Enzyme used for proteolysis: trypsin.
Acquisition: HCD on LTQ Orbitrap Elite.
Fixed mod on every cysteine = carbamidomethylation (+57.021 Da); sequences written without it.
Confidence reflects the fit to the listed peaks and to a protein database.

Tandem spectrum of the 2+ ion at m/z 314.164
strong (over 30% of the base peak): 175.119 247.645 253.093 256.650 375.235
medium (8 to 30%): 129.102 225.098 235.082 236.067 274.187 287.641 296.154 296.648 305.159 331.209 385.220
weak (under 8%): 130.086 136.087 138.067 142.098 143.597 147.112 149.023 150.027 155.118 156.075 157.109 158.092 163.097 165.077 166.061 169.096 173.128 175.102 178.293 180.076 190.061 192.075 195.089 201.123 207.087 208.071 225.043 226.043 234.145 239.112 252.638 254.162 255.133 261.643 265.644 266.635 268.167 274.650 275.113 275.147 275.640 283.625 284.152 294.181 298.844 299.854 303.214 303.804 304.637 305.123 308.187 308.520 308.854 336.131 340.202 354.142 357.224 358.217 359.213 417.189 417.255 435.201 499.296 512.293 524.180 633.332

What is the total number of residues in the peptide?
It contains 7 residues.

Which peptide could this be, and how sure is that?
1. (-17.03)-QAGGGVR | 0.90

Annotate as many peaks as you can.
157.109 is y(1)-H2O, 158.092 is y(1)-NH3, 175.119 is y(1), 274.187 is y(2), 305.159 is precursor-H2O^2+, 331.209 is y(3), 336.131 is b(5)-H2O, 354.142 is b(5), 435.201 is b(6)-H2O

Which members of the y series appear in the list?
y1, y2 and y3.

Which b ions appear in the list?
b5.

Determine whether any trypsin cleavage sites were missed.
Count: 0.